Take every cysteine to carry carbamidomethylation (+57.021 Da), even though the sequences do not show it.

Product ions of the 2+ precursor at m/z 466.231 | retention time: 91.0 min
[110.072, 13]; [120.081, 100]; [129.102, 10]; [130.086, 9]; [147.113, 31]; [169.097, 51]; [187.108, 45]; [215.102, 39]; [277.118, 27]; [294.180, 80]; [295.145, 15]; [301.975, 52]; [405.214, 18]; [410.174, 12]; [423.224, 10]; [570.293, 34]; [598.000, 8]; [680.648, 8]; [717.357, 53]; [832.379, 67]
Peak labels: 147.113 y1; 294.180 y2; 423.224 y3; 570.293 y4; 717.357 y5; 832.379 y6; 215.102 b2; 129.102 y1-H2O; 130.086 y1-NH3; 405.214 y3-H2O; 187.108 a2; 277.118 FE internal; 295.145 FF internal; 410.174 DFF internal; 120.081 F immonium
Likeliest peptide: VDFFEFK
Match probability: 99%
Competing matches: none found
Formula: C47H62N8O12; Backbone bonds with an ion: 6 of 6; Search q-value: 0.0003; Residues the ladder does not order: none

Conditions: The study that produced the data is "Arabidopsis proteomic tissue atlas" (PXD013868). Sample species: Arabidopsis thaliana. Sample conditions: strain: Columbia-0; genotype: wild type. The digestion used trypsin. The instrument was Q Exactive HF, and the fragmentation method was HCD.